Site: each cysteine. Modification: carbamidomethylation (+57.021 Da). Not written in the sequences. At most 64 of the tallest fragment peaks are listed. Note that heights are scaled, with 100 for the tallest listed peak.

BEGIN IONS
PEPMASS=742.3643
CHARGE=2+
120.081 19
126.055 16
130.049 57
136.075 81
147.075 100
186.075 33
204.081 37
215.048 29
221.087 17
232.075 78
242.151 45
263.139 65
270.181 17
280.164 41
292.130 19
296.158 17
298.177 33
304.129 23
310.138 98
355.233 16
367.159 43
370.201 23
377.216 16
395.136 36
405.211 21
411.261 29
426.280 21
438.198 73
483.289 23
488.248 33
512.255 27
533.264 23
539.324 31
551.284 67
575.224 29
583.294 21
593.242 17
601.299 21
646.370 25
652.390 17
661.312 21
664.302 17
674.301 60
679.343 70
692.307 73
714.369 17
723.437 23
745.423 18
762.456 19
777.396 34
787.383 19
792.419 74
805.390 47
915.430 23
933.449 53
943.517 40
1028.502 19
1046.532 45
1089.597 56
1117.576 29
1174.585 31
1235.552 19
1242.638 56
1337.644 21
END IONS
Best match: ACYPTVLQLAGYQ
Estimated probability: 0.99
Modified residues: only the fixed ones
Cleavages seen: 10 of 12
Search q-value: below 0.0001
Order not shown by the fragments: A1-C2, P4-T5
Peak labels:
  147.075 y1
  310.138 y2
  136.075 immonium Y
  232.075 b2
  792.419 y7
  438.198 y4
  692.307 b6
  679.343 y6
  551.284 y5
  674.301 b6-H2O
  130.049 y1-NH3
  1089.597 y10
  933.449 b8
  805.390 b7
  1046.532 b9
  242.151 internal LQ
  367.159 y3
  280.164 internal PTV-H2O
  204.081 a2
  395.136 b3
  777.396 a7
  298.177 internal PTV
  1174.585 b11
  575.224 b5-H2O
  1117.576 b10
  411.261 internal PTVL
  915.430 b8-H2O
  1337.644 b12
  405.211 internal LAGY
  787.383 b7-H2O
  292.130 y2-H2O
  593.242 b5
  355.233 internal LQL

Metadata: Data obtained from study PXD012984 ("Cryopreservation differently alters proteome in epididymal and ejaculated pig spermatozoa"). Taxon: Sus scrofa domesticus. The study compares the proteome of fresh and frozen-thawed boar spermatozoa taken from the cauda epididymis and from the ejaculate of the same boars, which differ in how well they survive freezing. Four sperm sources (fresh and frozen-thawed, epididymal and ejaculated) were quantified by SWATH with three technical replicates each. Conditions of this sample: material: spermatozoa. Protease: trypsin. Source instrument: TripleTOF 5600.